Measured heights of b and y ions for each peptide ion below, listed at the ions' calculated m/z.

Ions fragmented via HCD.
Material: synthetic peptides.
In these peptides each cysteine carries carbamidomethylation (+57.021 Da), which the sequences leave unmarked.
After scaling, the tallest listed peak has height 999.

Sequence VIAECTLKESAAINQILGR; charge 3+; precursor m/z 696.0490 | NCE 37
175.119	189	y1
213.160	639	b2
232.140	332	y2
284.197	162	b3
345.224	409	y3
413.239	54	b4
458.309	369	y4
522.773	9	b9²⁺
566.289	22	b10²⁺
573.270	24	b5
586.367	291	y5
650.373	98	y12²⁺
674.318	53	b6
700.410	999	y6
706.915	29	y13²⁺
757.438	8	y14²⁺
787.402	45	b7
813.494	374	y7
814.919	10	b15²⁺
837.454	81	y15²⁺
884.531	399	y8
901.975	47	y16²⁺
915.497	14	b8
937.494	163	y17²⁺
955.568	233	y9
994.036	31	y18²⁺
1042.600	476	y10
1131.571	18	b10
1171.643	513	y11
1202.609	15	b11
1273.646	40	b12
1299.738	314	y12
1412.822	95	y13
1513.870	32	y14

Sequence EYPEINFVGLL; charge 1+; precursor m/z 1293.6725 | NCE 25
519.209	201	b4
632.293	187	b5
662.387	126	y6
746.336	256	b6
893.404	516	b7
992.472	920	b8
1001.567	937	y9
1049.494	432	b9
1162.578	999	b10

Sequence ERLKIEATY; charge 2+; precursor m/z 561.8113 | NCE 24
182.081	167	y1
283.129	402	y2
286.151	42	b2
320.711	8	b5²⁺
354.166	75	y3
385.232	49	b6²⁺
399.235	25	b3
420.751	173	b7²⁺
471.274	999	b8²⁺
483.209	46	y4
497.290	298	y8²⁺
527.330	77	b4
596.293	22	y5
640.414	119	b5
769.457	151	b6
840.494	201	b7
941.541	40	b8

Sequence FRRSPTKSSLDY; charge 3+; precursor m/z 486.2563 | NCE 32
182.081	440	y1
230.643	11	b3²⁺
274.159	12	b4²⁺
297.108	193	y2
304.177	8	b2
373.209	16	b6²⁺
437.256	50	b7²⁺
460.278	11	b3
480.772	29	b8²⁺
524.288	145	b9²⁺
577.296	5	y10²⁺
580.830	298	b10²⁺
638.344	999	b11²⁺
745.410	15	b6
1047.569	3	b9

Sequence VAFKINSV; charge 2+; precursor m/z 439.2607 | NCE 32
118.086	546	y1
171.113	819	b2
205.118	484	y2
318.181	88	b3
319.161	122	y3
380.721	74	b7²⁺
432.245	132	y4
446.276	65	b4
559.360	96	b5
560.340	475	y5
673.403	146	b6
707.409	999	y6
760.435	219	b7
778.446	874	y7

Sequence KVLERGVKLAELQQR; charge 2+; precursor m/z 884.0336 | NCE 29
175.119	999	y1
303.178	46	y2
431.236	43	y3
544.320	480	y4
626.398	212	b5
649.389	545	y11²⁺
668.919	34	b12²⁺
732.948	83	b13²⁺
744.400	80	y6
770.452	58	y13²⁺
782.488	52	b7
796.978	79	b14²⁺
819.986	62	y14²⁺
857.484	96	y7
910.583	88	b8
985.579	102	y8
1023.667	44	b9
1084.647	50	y9
1141.669	310	y10
1223.747	269	b11
1336.831	41	b12
1464.890	52	b13

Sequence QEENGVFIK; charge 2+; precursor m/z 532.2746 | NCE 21
147.113	716	y1
258.108	245	b2
260.197	334	y2
339.203	8	y6²⁺
387.151	47	b3
403.724	135	y7²⁺
407.265	999	y3
468.245	7	y8²⁺
501.194	6	b4
506.334	119	y4
563.355	530	y5
657.284	26	b6
677.398	402	y6
804.352	22	b7
806.441	474	y7
917.436	52	b8
935.483	75	y8

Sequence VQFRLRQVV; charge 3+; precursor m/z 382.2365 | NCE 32
118.086	78	y1
217.155	25	y2
228.134	39	b2
385.753	21	y6²⁺
400.748	80	b6²⁺
459.288	474	y7²⁺
464.777	133	b7²⁺
501.314	47	y4
514.312	129	b8²⁺
523.317	999	y8²⁺
614.398	73	y5

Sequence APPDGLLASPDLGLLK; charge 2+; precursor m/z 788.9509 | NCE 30
169.097	357	b2
260.197	119	y2
543.386	141	y5
551.282	157	b6
664.366	246	b7
704.906	185	y14²⁺
735.404	108	b8
753.432	999	y15²⁺
755.466	144	y7
822.436	105	b9
842.498	215	y8
913.535	333	y9
1026.619	331	y10
1311.752	93	y13
1408.805	665	y14

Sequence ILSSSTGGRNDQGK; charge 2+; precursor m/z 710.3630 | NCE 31
147.113	74	y1
204.134	185	y2
227.175	469	b2
332.193	253	y3
401.239	13	b4
447.220	16	y4
466.731	31	y9²⁺
510.247	61	y10²⁺
553.763	215	y11²⁺
561.263	39	y5
597.279	999	y12²⁺
637.310	15	b13²⁺
653.821	551	y13²⁺
717.364	15	y6
774.385	62	y7
831.407	262	y8
859.463	20	b9
932.454	239	y9
973.506	21	b10
1019.486	198	y10
1088.533	336	b11
1106.518	229	y11
1193.551	889	y12
1216.592	129	b12
1273.613	69	b13
1306.635	54	y13